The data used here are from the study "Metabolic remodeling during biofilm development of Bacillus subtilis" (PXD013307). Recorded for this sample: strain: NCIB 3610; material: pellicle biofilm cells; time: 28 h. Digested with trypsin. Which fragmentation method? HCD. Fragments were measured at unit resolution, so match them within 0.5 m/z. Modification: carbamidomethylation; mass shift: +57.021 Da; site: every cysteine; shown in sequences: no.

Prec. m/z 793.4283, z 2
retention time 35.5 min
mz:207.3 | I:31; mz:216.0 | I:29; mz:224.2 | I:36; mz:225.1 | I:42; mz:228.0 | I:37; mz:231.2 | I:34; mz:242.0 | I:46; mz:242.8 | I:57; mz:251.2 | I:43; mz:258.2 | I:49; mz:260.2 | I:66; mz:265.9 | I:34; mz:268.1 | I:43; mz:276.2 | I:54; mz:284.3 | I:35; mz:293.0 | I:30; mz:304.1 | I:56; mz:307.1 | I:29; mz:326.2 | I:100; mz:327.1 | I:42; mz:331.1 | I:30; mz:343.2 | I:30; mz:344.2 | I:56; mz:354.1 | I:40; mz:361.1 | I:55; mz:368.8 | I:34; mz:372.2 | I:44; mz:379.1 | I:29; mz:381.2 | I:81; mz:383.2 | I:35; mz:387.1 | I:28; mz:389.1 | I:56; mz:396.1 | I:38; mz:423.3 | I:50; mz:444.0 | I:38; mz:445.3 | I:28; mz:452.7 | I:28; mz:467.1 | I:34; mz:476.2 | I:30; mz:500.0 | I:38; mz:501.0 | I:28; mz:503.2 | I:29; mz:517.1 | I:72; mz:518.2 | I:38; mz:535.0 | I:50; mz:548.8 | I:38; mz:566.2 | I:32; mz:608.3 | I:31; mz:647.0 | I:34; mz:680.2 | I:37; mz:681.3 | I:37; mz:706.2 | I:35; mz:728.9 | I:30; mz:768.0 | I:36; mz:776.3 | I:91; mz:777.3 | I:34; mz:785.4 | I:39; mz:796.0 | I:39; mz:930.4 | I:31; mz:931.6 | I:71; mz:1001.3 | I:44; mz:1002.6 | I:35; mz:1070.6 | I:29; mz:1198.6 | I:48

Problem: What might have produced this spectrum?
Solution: KLTELAYSYQLEK
Estimated probability: 99%

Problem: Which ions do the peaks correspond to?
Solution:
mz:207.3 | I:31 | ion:?; mz:216.0 | I:29 | ion:?; mz:224.2 | I:36 | ion:?; mz:225.1 | I:42 | ion:?; mz:228.0 | I:37 | ion:?; mz:231.2 | I:34 | ion:?; mz:242.0 | I:46 | ion:b2; mz:242.8 | I:57 | ion:?; mz:251.2 | I:43 | ion:?; mz:258.2 | I:49 | ion:?; mz:260.2 | I:66 | ion:?; mz:265.9 | I:34 | ion:?; mz:268.1 | I:43 | ion:?; mz:276.2 | I:54 | ion:y2; mz:284.3 | I:35 | ion:?; mz:293.0 | I:30 | ion:?; mz:304.1 | I:56 | ion:?; mz:307.1 | I:29 | ion:?; mz:326.2 | I:100 | ion:?; mz:327.1 | I:42 | ion:?; mz:331.1 | I:30 | ion:?; mz:343.2 | I:30 | ion:b3; mz:344.2 | I:56 | ion:?; mz:354.1 | I:40 | ion:?; mz:361.1 | I:55 | ion:?; mz:368.8 | I:34 | ion:?; mz:372.2 | I:44 | ion:?; mz:379.1 | I:29 | ion:?; mz:381.2 | I:81 | ion:?; mz:383.2 | I:35 | ion:?; mz:387.1 | I:28 | ion:?; mz:389.1 | I:56 | ion:y3; mz:396.1 | I:38 | ion:?; mz:423.3 | I:50 | ion:?; mz:444.0 | I:38 | ion:?; mz:445.3 | I:28 | ion:?; mz:452.7 | I:28 | ion:?; mz:467.1 | I:34 | ion:?; mz:476.2 | I:30 | ion:?; mz:500.0 | I:38 | ion:?; mz:501.0 | I:28 | ion:?; mz:503.2 | I:29 | ion:?; mz:517.1 | I:72 | ion:y4; mz:518.2 | I:38 | ion:?; mz:535.0 | I:50 | ion:?; mz:548.8 | I:38 | ion:?; mz:566.2 | I:32 | ion:?; mz:608.3 | I:31 | ion:?; mz:647.0 | I:34 | ion:?; mz:680.2 | I:37 | ion:y5; mz:681.3 | I:37 | ion:?; mz:706.2 | I:35 | ion:?; mz:728.9 | I:30 | ion:?; mz:768.0 | I:36 | ion:?; mz:776.3 | I:91 | ion:?; mz:777.3 | I:34 | ion:?; mz:785.4 | I:39 | ion:?; mz:796.0 | I:39 | ion:?; mz:930.4 | I:31 | ion:y7; mz:931.6 | I:71 | ion:?; mz:1001.3 | I:44 | ion:y8; mz:1002.6 | I:35 | ion:?; mz:1070.6 | I:29 | ion:?; mz:1198.6 | I:48 | ion:?

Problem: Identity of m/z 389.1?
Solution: The peak at m/z 389.1 belongs to y3, i.e. the last 3 residues (LEK), charge 1+.